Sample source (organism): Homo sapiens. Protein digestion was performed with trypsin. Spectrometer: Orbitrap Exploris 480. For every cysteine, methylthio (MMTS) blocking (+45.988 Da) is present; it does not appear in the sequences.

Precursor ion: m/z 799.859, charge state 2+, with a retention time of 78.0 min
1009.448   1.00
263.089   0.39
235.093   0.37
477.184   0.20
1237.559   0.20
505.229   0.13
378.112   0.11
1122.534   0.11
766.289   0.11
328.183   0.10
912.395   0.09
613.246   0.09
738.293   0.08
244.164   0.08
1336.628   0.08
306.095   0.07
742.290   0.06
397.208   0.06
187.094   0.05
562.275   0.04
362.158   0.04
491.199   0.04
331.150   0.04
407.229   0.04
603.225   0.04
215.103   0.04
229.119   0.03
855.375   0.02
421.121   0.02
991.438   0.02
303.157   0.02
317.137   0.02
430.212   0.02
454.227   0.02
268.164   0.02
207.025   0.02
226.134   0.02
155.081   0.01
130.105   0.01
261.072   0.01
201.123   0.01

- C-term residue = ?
  Lysine, K.

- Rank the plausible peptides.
  1. CLVDLPGLEGCYPK: 99%

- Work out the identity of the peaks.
  244.164 → y2
407.229 → y3
613.246 → y5
742.290 → y6
855.375 → y7
912.395 → y8
1009.448 → y9
505.229 → y9^2
1122.534 → y10
1237.559 → y11
1336.628 → y12
263.089 → b2
362.158 → b3
477.184 → b4
991.438 → y9-H2O
235.093 → a2
155.081 → int. PG
201.123 → int. DL-CO
207.025 → int. GC
215.103 → int. VD
229.119 → int. DL
268.164 → int. LPG
397.208 → int. PGLE
454.227 → int. PGLEG
603.225 → int. PGLEGC

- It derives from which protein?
  Mucin-5B (MUC5B, Q9HC84), residues 1186 to 1199.

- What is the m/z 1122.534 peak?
  The m/z 1122.534 peak is y10, meaning the last 10 residues (LPGLEGCYPK), charge 1+.

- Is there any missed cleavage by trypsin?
  Zero.

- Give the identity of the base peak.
  m/z 1009.448 = y9; the last 9 residues (PGLEGCYPK), charge 1+.